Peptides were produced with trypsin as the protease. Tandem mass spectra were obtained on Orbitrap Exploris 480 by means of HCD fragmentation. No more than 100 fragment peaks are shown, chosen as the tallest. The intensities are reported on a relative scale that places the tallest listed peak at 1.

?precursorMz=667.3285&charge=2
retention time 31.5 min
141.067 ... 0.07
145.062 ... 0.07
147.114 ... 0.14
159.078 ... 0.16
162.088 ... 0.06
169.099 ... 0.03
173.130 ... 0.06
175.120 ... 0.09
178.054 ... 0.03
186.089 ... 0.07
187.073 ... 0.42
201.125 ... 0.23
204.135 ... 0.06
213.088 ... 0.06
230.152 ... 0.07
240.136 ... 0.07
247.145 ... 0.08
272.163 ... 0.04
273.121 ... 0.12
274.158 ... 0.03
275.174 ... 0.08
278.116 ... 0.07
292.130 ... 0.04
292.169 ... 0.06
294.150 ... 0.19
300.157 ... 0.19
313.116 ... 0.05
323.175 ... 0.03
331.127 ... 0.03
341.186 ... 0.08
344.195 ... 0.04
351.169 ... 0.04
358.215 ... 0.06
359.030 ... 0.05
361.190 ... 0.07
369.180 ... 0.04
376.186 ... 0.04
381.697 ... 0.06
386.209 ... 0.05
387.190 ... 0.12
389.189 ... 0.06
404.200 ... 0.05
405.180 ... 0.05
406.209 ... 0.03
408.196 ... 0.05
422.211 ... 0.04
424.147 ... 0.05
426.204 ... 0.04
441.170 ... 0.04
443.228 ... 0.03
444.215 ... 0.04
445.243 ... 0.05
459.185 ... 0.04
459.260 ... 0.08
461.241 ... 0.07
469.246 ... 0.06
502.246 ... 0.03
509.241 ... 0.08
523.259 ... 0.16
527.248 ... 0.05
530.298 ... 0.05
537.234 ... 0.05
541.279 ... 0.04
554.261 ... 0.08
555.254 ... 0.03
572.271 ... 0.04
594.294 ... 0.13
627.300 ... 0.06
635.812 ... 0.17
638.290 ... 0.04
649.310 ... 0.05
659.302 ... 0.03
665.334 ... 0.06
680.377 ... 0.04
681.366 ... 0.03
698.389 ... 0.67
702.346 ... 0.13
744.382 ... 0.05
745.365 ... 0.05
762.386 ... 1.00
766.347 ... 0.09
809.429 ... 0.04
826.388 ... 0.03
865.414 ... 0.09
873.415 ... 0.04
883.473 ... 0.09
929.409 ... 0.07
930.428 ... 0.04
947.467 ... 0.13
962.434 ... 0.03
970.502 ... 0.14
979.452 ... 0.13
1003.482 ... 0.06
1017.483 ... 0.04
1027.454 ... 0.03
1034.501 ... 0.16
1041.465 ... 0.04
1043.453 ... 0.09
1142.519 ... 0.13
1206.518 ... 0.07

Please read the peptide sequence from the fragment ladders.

In neutral form, the 2+ precursor at m/z 667.3285 has a mass of 1332.642 Da.

y ladder, read from the C-terminal end, beginning with water plus a proton (19.018):
y1 147.114: +128.096 = K
y2 294.150: +147.036 = M(+15.99)
y3 422.211: +128.061 = Q
y4 523.259: +101.048 = T
y5 594.294: +71.035 = A
y6 665.334: +71.040 = A
y7 762.386: +97.052 = P
y9 947.467: +185.081 = tentatively A + N, or G + Q, order unknown
y10 1034.501: +87.034 = S
From the final y ion to the whole peptide (MH+): 299.15 = tentatively L/I + W, order unknown

The b series is read from the N-terminus and starts from a proton (1.007):
b? 187.073: +186.066 = tentatively W, or A + D, or E + G, order unknown
b? 300.157: +113.084 = L/I
b? 387.190: +87.033 = S
b? 444.215: +57.025 = G
b? 572.271: +128.056 = Q

Sequence with mass gaps: <gap 186.066>LSGQPAATQM[Oxidation]K. Any L could be I.

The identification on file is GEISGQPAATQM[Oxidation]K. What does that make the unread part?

186.066 = GE (calculated 186.064)
The whole peptide comes to 1332.634 Da, against 1332.642 measured.

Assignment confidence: confident
Peak annotations: internal SG = 145.06, y1 = 147.11, a2 = 159.08, internal PA = 169.10, internal IS-CO = 173.13, internal GQ = 186.09, b2 = 187.07, internal IS = 201.13, y2-CH4SO = 230.15, internal PAA = 240.14, a3 = 272.16, internal SGQ = 273.12, y2 = 294.15, b3 = 300.16, internal PAAT = 341.19, b4-H2O = 369.18, y7 2+ = 381.70, internal ISGQ = 386.21, b4 = 387.19, y3-H2O = 404.20, y3-NH3 = 405.18, y3 = 422.21, b5-H2O = 426.20, b5 = 444.22, y4-CH4SO = 459.26, internal PAATQ = 469.25, y10-NH3 2+ = 509.24, y4 = 523.26, y5-CH4SO = 530.30, b6-H2O = 554.26, b6 = 572.27, y5 = 594.29, y6 = 665.33, y7-CH4SO = 698.39, y7-H2O = 744.38, y7-NH3 = 745.37, y7 = 762.39, y8-NH3 = 873.42, y9-CH4SO = 883.47, y9 = 947.47, y10-CH4SO = 970.50, y10-NH3 = 1017.48, y10 = 1034.50
Apparently also in the isolation window: KYNYGAETNM[Oxidation]K [z=2] - b2 = 292.17, b3 = 406.21, y3 = 408.20, y5 = 638.29, y7 = 766.35, y8 = 929.41, b9 = 1041.47, y9 = 1043.45, y10 = 1206.52